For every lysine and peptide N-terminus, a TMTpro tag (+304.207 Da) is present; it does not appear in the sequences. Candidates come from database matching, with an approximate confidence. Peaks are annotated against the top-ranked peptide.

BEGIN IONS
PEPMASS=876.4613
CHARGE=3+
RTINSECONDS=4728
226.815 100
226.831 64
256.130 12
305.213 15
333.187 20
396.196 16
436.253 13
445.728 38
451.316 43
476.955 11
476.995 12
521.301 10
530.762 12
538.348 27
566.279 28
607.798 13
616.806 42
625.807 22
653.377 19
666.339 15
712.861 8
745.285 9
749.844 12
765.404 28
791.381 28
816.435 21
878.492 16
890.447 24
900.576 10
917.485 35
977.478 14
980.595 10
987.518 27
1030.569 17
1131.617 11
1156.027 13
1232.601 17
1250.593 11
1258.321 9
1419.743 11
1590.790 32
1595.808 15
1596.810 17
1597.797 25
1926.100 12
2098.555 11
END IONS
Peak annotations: {"451.316": "y1+", "917.485": "y5+", "791.381": "b5+", "538.348": "y2+", "1597.797": "b13+", "890.447": "b6+", "816.435": "y4+", "653.377": "y3+", "1232.601": "b10-H2O+", "1030.569": "y6+", "305.213": "tag ion", "977.478": "b7+", "1131.617": "y7+"}
Best match: DEAGNVSTATVFTITYDSK
How sure: very strong
Lower-ranked matches: none in contention
PTMs: only the fixed ones; Calculated monoisotopic mass: 2626.3623 Da; Precursor mass error: -0.1 ppm; Share of listed intensity explained: 30%; Cleavages seen: 10 of 18; From protein: Putative hemagglutinin/hemolysin-related protein (Bd0209, Q6MR86); Observed mass: 2626.362 Da

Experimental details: The biological source of the sample is Bdellovibrio bacteriovorus HD100. Sample details: strain: HD100 and K-12 MG1655; material: cell pellet; genotype: wild type; medium: Ca/HEPES buffer. Enzyme used for proteolysis: trypsin. The instrument in this experiment was Orbitrap Fusion Lumos.